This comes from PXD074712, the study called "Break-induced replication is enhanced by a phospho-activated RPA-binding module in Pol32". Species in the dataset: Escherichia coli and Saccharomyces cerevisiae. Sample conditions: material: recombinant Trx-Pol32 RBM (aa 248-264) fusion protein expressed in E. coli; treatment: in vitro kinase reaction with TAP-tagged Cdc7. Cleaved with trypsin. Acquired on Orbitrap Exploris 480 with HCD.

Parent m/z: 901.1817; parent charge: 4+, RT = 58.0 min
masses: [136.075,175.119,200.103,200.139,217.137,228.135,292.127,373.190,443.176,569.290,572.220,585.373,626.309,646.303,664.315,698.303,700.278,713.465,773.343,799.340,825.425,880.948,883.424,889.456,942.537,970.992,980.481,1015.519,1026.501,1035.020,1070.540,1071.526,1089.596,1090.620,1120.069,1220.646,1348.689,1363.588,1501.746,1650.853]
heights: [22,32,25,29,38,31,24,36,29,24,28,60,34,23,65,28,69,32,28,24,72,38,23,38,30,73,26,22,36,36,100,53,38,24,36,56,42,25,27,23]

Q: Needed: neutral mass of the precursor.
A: 3600.698 Da, the result of (m/z minus 1.00728) times 4.

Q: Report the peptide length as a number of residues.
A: A total of 31 residues.

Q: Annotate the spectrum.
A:
mz,ion
175.119,y1 +R
585.373,y5
713.465,y6 +K
942.537,y8 +ND
1089.596,y9 +F
1220.646,y10 +M
1348.689,y11 +Q
825.425,y14(2+) +GML
889.456,y15(2+) +Q
970.992,y16(2+) +Y
1035.020,y17(2+) +Q
1070.540,y18(2+) +A
1120.069,y19(2+) +V
373.190,b3 +MLQ
664.315,b6 +SGF
1363.588,b12
880.948,y15-NH3(2+)
1026.501,y17-NH3(2+)
646.303,b6-H2O
217.137,a2
200.103,int AQ
200.139,int QV-CO
228.135,int QV
292.127,int QY
443.176,int PSEE
572.220,int PSEEE
700.278,int PSEEEQ
136.075,immonium Y

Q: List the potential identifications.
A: MLQSGFPSEEEQVAQYQGMLQMFNDKPVTLR
Est. probability: 99%

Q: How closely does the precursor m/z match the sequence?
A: Calculated m/z 901.1836 implies an error of -2.1 ppm.

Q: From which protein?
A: Phosphoenolpyruvate-dependent phosphotransferase system (ptsP, P37177, Escherichia coli), residues 468 to 498.

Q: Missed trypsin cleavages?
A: No.